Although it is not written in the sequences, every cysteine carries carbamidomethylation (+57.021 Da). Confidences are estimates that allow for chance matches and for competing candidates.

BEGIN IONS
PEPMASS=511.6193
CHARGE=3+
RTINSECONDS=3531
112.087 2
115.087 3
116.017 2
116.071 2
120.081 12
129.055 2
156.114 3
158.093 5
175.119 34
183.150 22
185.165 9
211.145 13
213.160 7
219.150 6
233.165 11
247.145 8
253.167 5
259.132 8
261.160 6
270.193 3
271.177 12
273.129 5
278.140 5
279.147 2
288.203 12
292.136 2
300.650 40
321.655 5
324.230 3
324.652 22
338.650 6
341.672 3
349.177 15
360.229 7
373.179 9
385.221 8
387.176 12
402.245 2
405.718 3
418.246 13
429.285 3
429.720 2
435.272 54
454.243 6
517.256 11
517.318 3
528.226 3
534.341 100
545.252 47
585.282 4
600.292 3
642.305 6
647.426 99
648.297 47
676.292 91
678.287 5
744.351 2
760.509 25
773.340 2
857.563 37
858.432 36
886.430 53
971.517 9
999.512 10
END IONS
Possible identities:
1) LRDCMPLIVFIR - confident
Mods: only the fixed ones; Molecular formula: C69H117N19O16S2; Mass error: -0.4 ppm; Share of listed intensity explained: 84%; Bond coverage: 10 of 11; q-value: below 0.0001; Protein: 40S ribosomal protein S4 (FUG_LOCUS55317, A0A4E9D9E9); Precursor neutral mass: 1531.836 Da
Peaks accounted for: 175.119: y1; 288.203: y2; 435.272: y3; 534.341: y4; 647.426: y5; 760.509: y6; 857.563: y7; 429.285: y7^2; 270.193: b2; 385.221: b3; 545.252: b4; 273.129: b4^2; 676.292: b5; 338.650: b5^2; 773.340: b6; 387.176: b6^2; 886.430: b7; 999.512: b8; 158.093: y1-17; 271.177: y2-17; 418.246: y3-17; 517.318: y4-17; 253.167: b2-17; 528.226: b4-17; 517.256: a4; 648.297: a5; 858.432: a7; 971.517: a8; 183.150: int. PL-28; 185.165: int. IV-28; 211.145: int. PL; 213.160: int. IV; 219.150: int. VF-28; 233.165: int. FI-28; 247.145: int. VF; 261.160: int. FI; 324.230: int. PLI; 360.229: int. IVF; 112.087: immonium R-17; 120.081: immonium F

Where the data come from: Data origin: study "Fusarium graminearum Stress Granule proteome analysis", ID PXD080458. Source organism: Fusarium graminearum. Sample conditions: extract: stress granule-enriched fraction. For digestion, trypsin was used. Instrument of acquisition: Q Exactive.